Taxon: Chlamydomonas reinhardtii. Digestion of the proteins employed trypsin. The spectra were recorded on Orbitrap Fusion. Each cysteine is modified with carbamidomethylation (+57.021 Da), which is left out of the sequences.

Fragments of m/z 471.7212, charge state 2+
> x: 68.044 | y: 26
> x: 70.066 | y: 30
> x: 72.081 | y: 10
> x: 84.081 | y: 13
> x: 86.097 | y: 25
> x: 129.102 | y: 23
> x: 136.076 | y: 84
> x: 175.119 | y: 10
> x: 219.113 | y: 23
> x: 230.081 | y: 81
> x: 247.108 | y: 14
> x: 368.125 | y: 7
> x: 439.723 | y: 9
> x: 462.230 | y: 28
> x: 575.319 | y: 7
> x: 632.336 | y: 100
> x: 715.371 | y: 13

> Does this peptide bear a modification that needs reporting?
Yes, specifically oxidation on M2.

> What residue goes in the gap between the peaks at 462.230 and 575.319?
The residue matching the gap of 113.089 is leucine or isoleucine (L/I), residue mass 113.084.

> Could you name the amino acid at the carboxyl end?
Arginine (R)

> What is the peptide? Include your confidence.
YM[Oxidation]GLTGER
Probability: 99%
Not ruled out: nothing close

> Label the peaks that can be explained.
175.119 is y1+; 462.230 is y4+; 575.319 is y5+; 632.336 is y6+; 368.125 is b3+; 715.371 is y7-CH4SO+; 247.108 is b2-CH4SO+; 439.723 is parent-CH4SO++; 86.097 is imm L/I; 136.076 is imm Y